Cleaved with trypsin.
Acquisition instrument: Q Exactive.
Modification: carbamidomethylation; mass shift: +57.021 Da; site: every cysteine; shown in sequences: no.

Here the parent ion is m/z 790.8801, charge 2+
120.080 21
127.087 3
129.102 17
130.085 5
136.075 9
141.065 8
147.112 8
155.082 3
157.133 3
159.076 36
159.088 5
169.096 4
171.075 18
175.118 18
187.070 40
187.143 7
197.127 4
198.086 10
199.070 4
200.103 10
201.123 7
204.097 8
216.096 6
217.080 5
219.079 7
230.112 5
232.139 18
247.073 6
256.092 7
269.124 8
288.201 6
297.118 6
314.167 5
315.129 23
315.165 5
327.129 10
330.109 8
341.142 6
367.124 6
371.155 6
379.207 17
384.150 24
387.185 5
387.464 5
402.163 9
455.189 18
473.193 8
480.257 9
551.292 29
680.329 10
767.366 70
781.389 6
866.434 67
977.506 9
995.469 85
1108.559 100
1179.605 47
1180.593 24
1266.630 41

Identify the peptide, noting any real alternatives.
DAQSALEVSEATFGR
Reliability: confident

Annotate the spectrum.
175.118 → y1
232.139 → y2
379.207 → y3
480.257 → y4
551.292 → y5
680.329 → y6
767.366 → y7
866.434 → y8
995.469 → y9
1108.559 → y10
1179.605 → y11
1266.630 → y12
187.070 → b2
315.129 → b3
402.163 → b4
473.193 → b5
297.118 → b3-18
384.150 → b4-18
455.189 → b5-18
159.076 → a2
198.086 → internal-QS-18
199.070 → internal-SE-18
200.103 → internal-AQ
216.096 → internal-QS
217.080 → internal-SE
387.185 → internal-VSEA
120.080 → imm(F)

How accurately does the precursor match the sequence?
The calculated value is m/z 790.8812, and the resulting error is -1.4 ppm.

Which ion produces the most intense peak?
Identity of m/z 1108.559: y10 - the last 10 residues (LEVSEATFGR), charge 1+.